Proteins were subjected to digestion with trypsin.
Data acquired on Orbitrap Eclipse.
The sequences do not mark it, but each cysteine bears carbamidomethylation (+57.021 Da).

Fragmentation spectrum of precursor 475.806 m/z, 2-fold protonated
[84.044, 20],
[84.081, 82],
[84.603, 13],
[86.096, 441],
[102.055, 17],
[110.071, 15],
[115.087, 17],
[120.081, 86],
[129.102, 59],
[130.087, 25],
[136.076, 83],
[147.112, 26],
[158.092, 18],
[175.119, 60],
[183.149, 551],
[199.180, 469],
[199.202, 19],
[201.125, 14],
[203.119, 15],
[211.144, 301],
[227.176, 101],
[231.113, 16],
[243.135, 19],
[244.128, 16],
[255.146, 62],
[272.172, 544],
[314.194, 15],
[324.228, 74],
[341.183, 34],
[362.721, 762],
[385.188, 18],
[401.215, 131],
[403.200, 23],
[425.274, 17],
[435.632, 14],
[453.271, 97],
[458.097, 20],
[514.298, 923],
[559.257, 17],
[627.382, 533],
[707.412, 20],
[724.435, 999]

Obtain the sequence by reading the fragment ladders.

With m/z 475.806 and charge 2+, the precursor has a neutral mass of 949.597 Da.

From a start of water plus a proton (19.018), the y ions read from the C-terminal end:
y1 175.119: +156.101 = R
y2 272.172: +97.053 = P
y3 401.215: +129.043 = E
y4 514.298: +113.083 = L/I
y5 627.382: +113.084 = L/I
y6 724.435: +97.053 = P
Beyond the last y ion, up to the whole peptide (MH+): 226.17 = possibly L/I + L/I

b series, read from the N-terminus, starting from a proton (1.007):
b2 227.176: +226.169 = possibly L/I + L/I
b3 324.228: +97.052 = P

Partial sequence: (226.169 Da)PLLEPR. L is written for L/I.

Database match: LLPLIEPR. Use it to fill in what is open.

- LL: calculated 226.168, observed 226.169
The whole peptide comes to 949.596 Da, against 949.597 measured.

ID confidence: secure
Ion assignments: {"84.044": "imm. E-H2O", "86.096": "imm. L/I", "102.055": "imm. E", "158.092": "y1-NH3", "175.119": "y1", "183.149": "int LP-CO", "199.180": "a2", "211.144": "int LP", "227.176": "b2", "243.135": "int IE", "255.146": "y2-NH3", "272.172": "y2", "314.194": "y5^2", "324.228": "b3", "362.721": "y6^2", "401.215": "y3", "453.271": "int PLIE", "514.298": "y4", "627.382": "y5", "707.412": "y6-NH3", "724.435": "y6"}